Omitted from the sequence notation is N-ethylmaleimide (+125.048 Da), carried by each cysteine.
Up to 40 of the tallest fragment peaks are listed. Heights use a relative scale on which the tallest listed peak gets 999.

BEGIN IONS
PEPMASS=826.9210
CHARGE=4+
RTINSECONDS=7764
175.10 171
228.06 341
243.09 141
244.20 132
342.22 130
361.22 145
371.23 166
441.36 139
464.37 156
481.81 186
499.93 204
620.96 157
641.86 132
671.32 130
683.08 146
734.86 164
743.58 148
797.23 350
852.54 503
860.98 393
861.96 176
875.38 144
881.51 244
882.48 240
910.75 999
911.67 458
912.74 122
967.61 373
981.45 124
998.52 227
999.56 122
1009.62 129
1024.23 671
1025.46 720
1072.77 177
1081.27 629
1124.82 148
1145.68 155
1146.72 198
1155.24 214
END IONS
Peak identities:
y(14)^2: 910.75
y(16)^2: 1024.23
y(13)^2: 860.98
y(12)^2: 797.23
y(7): 881.51
b(9): 998.52
b(9)^2: 499.93
y(1): 175.10
a(3): 371.23
b(8)^2: 464.37
b(10): 1145.68
b(13)^2: 743.58
y(11)^2 or y(16)^3: 683.08
y(3): 361.22
a(2): 243.09
y(7)^2: 441.36
y(5): 671.32
y(8): 1009.62
b(9)-17: 981.45
b(9) 13C: 999.56
Rank 1: (ac)-EVKGDLENAFLNLVQCIQNKPLYFADR
Assignment confidence: likely
Also possible: EVK(ac)GDLENAFLNLVQCIQNKPLYFADR (unlikely)

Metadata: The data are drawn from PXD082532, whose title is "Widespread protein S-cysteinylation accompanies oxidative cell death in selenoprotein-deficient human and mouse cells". The study covers Homo sapiens and Mus musculus. The study asks whether disrupting selenocysteine metabolism upstream of GPX4 drives oxidative cell death, measuring protein S-cysteinylation. PSTK-knockout human HT-1080 cells and Txnrd1-knockout mouse Pfa1 cells were treated with or without buthionine sulfoximine to deplete glutathione, in the presence of liproxstatin-1, and cysteinylated, NEM-capped and unmodified cysteines were quantified in the same run. The sample: extract: in-gel tryptic digest. Proteolysis was carried out with trypsin. Acquisition details: instrument Orbitrap Fusion Lumos, fragmentation HCD. The fragment scans are low resolution (about ±0.5 m/z).